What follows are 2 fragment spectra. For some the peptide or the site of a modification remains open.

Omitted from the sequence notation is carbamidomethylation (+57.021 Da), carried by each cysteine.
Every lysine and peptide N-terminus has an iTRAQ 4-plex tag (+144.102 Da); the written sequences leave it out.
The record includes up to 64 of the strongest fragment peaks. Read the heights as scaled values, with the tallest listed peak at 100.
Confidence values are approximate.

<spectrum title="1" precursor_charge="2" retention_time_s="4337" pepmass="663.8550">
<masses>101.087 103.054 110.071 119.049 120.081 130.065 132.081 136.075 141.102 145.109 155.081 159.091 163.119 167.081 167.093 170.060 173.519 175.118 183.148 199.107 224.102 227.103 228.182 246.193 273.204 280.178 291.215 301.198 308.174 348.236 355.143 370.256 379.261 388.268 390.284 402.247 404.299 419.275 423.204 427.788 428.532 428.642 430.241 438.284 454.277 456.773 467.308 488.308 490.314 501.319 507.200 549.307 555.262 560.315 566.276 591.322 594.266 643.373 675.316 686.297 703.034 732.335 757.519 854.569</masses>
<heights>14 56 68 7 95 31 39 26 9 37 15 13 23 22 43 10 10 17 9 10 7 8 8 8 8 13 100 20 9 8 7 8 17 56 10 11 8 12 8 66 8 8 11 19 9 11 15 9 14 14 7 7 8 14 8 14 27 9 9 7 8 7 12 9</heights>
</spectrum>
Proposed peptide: no reliable match

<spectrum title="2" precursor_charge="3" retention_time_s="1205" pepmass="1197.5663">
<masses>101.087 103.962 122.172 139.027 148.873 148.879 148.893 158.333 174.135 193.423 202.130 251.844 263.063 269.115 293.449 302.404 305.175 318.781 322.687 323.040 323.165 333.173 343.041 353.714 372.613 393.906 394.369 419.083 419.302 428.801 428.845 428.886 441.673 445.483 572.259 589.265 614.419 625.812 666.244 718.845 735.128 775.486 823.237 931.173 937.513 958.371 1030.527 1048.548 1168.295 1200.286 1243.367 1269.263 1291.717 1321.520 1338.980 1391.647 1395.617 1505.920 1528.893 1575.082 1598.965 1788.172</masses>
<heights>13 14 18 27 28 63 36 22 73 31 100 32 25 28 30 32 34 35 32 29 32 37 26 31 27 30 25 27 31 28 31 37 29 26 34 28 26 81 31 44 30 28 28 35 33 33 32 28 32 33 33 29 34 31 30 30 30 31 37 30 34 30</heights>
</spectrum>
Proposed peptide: none found

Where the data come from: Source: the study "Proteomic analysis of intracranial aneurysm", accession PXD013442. Origin (species): Homo sapiens. Experimental condition: material: brain vessel tissue; groups in itraq mix: control and three intracranial aneurysm subgroups (pooled). enzyme=trypsin. Instrument and fragmentation method: LTQ Orbitrap, HCD.